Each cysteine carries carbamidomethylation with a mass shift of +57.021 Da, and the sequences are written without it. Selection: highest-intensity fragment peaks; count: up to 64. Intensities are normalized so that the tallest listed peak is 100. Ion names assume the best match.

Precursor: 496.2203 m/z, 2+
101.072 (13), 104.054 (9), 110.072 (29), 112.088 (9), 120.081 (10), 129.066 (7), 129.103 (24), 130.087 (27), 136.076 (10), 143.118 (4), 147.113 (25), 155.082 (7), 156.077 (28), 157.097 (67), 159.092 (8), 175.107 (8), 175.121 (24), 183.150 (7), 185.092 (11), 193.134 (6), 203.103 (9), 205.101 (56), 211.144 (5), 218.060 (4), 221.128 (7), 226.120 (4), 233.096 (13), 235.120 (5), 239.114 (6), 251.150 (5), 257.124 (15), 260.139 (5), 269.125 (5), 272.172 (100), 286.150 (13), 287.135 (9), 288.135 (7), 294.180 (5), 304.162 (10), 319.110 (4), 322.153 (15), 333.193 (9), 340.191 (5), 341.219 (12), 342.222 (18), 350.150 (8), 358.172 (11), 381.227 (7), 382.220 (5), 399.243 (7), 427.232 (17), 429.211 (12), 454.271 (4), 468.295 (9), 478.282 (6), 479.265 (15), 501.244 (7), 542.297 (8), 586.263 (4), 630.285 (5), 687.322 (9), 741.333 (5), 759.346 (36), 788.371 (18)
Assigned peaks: y1 = 156.077; y2 = 257.124; y3 = 358.172; y4 = 429.211; y5 = 542.297; y7 = 759.346; b2 = 233.096; y2-H2O = 239.114; y7-H2O = 741.333; a2 = 205.101; imm M = 104.054; imm H = 110.072
Proposed peptide: TMGCLATTH
Conf.: 0.99
Chemical formula: C39H66N12O14S2
Theoretical neutral mass: 990.4263 Da
Precursor error: -0.2 ppm
Bonds covered: 6 of 8
Protein match: 4-aminobutyrate aminotransferase, mitochondrial (ABAT, P80404)
Position in protein: 221-229
Species: Homo sapiens
Cleavage: one end was not made by the enzyme
Residues whose order the peaks leave open: T1-M2, G3-C4

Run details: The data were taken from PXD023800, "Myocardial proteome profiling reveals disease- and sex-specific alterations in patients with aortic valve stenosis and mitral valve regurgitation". The sample was taken from Homo sapiens. Left ventricular myocardial biopsies from patients with aortic valve stenosis, mitral valve regurgitation and healthy donor hearts were profiled by label-free proteomics to find disease- and sex-specific protein changes. Individual samples were measured on an Orbitrap Fusion, and a pooled reference peptide mix from all groups was measured on a Q Exactive HF-X. The sample: run type: pooled QC; method: Q Exactive HF-X, label-free data-dependent acquisition, unfractionated. Cleavage enzyme: trypsin. Fragmentation = HCD.